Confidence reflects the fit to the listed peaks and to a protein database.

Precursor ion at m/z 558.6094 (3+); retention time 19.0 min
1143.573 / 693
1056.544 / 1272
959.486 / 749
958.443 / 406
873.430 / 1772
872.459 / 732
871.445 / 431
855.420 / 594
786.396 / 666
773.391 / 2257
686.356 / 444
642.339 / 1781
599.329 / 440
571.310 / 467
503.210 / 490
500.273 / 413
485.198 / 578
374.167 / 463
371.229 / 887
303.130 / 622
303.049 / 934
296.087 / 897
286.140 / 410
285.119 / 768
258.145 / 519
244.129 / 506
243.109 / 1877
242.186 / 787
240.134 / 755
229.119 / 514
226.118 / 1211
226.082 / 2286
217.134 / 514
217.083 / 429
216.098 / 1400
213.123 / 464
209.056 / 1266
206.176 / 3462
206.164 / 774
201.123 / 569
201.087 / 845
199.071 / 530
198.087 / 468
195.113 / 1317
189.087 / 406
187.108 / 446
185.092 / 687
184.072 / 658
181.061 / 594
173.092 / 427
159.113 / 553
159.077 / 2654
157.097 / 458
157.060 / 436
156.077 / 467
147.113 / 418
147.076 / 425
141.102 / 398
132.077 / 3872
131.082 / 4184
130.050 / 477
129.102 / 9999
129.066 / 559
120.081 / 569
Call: SAGSVESPSVSSTHRVS (confidence 0.99)
Modifications: none; Elemental formula: C67H112N22O28; Theoretical neutral mass: 1672.8016 Da; Cleavages seen: 10 of 16; Protein: Insulin-like growth factor-binding protein 3 (IGFBP3, P17936); Location: 145-161; Taxon: Homo sapiens; Measured neutral mass: 1672.806 Da
Explained peaks: 131.082 a2, 159.077 b2, 187.108 y2-18, 198.087 b3-18, 216.098 b3, 226.118 GSV-18 internal, 244.129 GSV internal, 285.119 b4-18, 303.130 b4, 599.329 y5, 686.356 y6, 773.391 y7, 872.459 y8, 959.486 y9, 1056.544 y10, 1143.573 y11

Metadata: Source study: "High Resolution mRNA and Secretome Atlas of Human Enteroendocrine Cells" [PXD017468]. Organism: Homo sapiens. Sample details: material: organoid conditioned medium; treatment: forskolin; dose: 10 µM; time: 24 h secretion after 5 days differentiation; extract: 10 kDa filtrate, endogenous peptides. The digestion used trypsin. Fragmentation: HCD; instrument: Q Exactive HF.